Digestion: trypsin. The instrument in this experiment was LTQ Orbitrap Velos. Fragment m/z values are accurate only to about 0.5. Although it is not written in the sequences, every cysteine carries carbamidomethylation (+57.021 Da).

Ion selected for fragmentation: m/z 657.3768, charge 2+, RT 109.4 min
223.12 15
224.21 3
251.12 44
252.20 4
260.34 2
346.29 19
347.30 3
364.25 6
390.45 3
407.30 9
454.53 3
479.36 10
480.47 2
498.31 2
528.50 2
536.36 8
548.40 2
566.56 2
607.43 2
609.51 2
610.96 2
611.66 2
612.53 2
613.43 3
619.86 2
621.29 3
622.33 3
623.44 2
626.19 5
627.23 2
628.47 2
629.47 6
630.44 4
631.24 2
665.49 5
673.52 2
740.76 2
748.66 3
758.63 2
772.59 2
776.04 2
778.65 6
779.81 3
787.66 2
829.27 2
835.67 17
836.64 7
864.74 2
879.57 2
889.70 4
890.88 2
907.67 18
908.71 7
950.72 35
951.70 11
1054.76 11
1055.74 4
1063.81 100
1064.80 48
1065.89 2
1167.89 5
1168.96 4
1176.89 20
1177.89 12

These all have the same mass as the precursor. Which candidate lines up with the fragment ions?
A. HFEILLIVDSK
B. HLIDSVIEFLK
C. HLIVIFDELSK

Candidate B. b and y ions with a match: 3 for A, 18 for B and 7 for C.

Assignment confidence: confident
Annotation: 251.12 b2 | 260.34 y2 | 346.29 b3-H2O | 364.25 b3 | 390.45 y3-NH3 | 407.30 y3 | 479.36 b4 | 480.47 b4 M+1 | 536.36 y4 | 548.40 b5-H2O | 566.56 b5 | 665.49 b6 | 748.66 y6 | 778.65 b7 | 779.81 b7 M+1 | 835.67 y7 | 836.64 y7 M+1 | 889.70 b8-H2O | 890.88 b8-H2O M+1 | 907.67 b8 | 908.71 b8 M+1 | 950.72 y8 | 951.70 y8 M+1 | 1054.76 b9 | 1055.74 b9 M+1 | 1063.81 y9 | 1064.80 y9 M+1 | 1167.89 b10 | 1168.96 b10 M+1 | 1176.89 y10 | 1177.89 y10 M+1